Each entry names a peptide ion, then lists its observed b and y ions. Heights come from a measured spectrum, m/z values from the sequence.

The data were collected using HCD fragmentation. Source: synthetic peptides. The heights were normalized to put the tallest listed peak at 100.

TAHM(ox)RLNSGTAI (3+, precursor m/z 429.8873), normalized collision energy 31
132.102	100 <y1+>
173.092	10 <b2+>
203.139	19 <y2+>
307.147	2 <b5++>
310.151	17 <b3+>
363.689	3 <b6++>
420.711	20 <b7++>
464.227	15 <b8++>
489.755	5 <y9++>
492.738	63 <b9++>
543.261	77 <b10++>
578.780	17 <b11++>
726.372	2 <b6+>
840.414	3 <b7+>
984.468	6 <b9+>
1085.516	4 <b10+>

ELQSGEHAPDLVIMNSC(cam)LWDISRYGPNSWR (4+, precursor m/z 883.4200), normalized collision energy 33
175.119	47 <y1+>
243.134	15 <b2+>
371.193	7 <b3+>
448.230	12 <y3+>
532.736	20 <b10++>
561.776	9 <y9++>
562.273	7 <y4+>
589.278	25 <b11++>
618.318	66 <y10++>
638.812	8 <b12++>
659.326	8 <y5+>
675.831	29 <y11++>
716.347	9 <y6+>
768.871	47 <y12++>
825.413	27 <y13++>
852.385	38 <b8+>
879.411	16 <y7+>
905.428	29 <y14++>
948.944	39 <y15++>
949.437	100 <b9+>
997.969	34 <b18++>
1005.966	78 <y16++>
1064.464	51 <b10+>
1071.486	50 <y17++>
1119.520	16 <b29+++>
1177.548	49 <b11+>
1177.562	49 <y19++>
1276.617	44 <b12+>

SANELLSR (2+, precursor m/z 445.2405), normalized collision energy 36
159.076	43 <b2+>
175.119	43 <y1+>
262.151	52 <y2+>
273.119	9 <b3+>
366.206	2 <y6++>
375.235	100 <y3+>
402.162	6 <b4+>
488.319	98 <y4+>
515.246	1 <b5+>
617.362	49 <y5+>
731.405	89 <y6+>
802.442	6 <y7+>